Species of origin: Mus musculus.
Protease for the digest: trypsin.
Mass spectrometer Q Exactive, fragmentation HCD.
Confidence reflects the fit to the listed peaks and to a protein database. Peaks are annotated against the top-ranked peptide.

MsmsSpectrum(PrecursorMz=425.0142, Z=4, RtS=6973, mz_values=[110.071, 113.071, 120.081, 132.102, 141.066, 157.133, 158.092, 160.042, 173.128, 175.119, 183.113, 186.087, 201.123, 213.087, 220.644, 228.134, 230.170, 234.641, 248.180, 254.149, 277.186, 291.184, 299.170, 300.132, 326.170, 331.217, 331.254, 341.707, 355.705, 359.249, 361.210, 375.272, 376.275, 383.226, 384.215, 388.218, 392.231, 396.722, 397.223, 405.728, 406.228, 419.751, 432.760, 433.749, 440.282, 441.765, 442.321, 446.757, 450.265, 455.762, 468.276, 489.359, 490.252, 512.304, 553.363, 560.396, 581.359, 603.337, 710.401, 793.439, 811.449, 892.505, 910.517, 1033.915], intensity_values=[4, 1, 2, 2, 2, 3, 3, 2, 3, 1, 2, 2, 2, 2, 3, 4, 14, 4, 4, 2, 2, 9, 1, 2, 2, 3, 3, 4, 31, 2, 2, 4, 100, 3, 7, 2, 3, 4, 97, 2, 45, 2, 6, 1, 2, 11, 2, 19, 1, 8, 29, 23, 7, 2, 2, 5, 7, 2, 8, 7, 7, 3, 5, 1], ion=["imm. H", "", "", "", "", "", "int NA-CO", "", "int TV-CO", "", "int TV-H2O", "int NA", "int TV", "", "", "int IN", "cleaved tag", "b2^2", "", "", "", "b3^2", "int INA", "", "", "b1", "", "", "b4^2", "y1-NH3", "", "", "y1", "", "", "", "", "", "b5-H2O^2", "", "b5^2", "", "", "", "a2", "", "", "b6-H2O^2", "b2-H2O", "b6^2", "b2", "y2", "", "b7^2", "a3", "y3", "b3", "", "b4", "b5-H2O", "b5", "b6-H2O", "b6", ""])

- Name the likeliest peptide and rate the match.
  {"(tmt)-THIETVINALK(tmt)": "99%"}

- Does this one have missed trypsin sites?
  None present.